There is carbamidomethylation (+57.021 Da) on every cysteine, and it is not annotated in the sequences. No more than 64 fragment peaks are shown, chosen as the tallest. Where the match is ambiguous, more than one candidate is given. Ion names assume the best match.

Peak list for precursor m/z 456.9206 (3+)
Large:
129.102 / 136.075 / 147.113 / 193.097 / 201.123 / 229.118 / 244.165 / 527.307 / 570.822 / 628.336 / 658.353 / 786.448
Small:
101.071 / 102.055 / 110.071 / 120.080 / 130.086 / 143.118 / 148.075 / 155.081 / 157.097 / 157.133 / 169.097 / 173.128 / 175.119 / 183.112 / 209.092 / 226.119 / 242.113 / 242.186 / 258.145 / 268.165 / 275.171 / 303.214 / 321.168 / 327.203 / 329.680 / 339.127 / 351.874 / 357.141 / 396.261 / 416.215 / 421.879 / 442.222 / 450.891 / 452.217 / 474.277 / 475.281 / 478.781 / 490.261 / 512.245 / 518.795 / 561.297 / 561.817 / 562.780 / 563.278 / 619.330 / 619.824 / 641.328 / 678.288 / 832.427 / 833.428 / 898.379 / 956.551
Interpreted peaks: 147.113: y1, 275.171: y2, 490.261: y4, 561.297: y5, 658.353: y6, 329.680: y6 2+, 786.448: y7, 956.551: y9, 478.781: y9 2+, 527.307: y10 2+, 351.874: y10 3+, 570.822: y11 2+, 628.336: y12 2+, 229.118: b2, 129.102: y1-H2O, 130.086: y1-NH3, 258.145: y2-NH3, 641.328: y6-NH3, 321.168: y6-NH3 2+, 518.795: y10-NH3 2+, 561.817: y11-H2O 2+, 619.330: y12-H2O 2+, 619.824: y12-NH3 2+, 452.217: b5-H2O, 201.123: a2, 155.081: internal PG, 169.097: internal PA, 242.113: internal SPG, 242.186: internal LK, 268.165: internal PGL, 357.141: internal DSPG, 396.261: internal PGLK, 512.245: internal PASQQ, 101.071: imm Q
Possible peptides:
1. IDSPGLKPASQQK: 0.99
Molecular formula: C59H101N17O20
Monoisotopic mass: 1367.7409 Da
Precursor error: -0.7 ppm
Share of listed intensity explained: 66%
Cleavages seen: 10 of 12
Protein's organism: Mus musculus

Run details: Species sampled: Mus musculus. Recorded for this sample: material: keratinocytes; genotype: Cre-inducible TurboID-MAP3K1 transgenic. The peptides come from proteins digested with trypsin. These are HCD spectra acquired on Orbitrap Eclipse.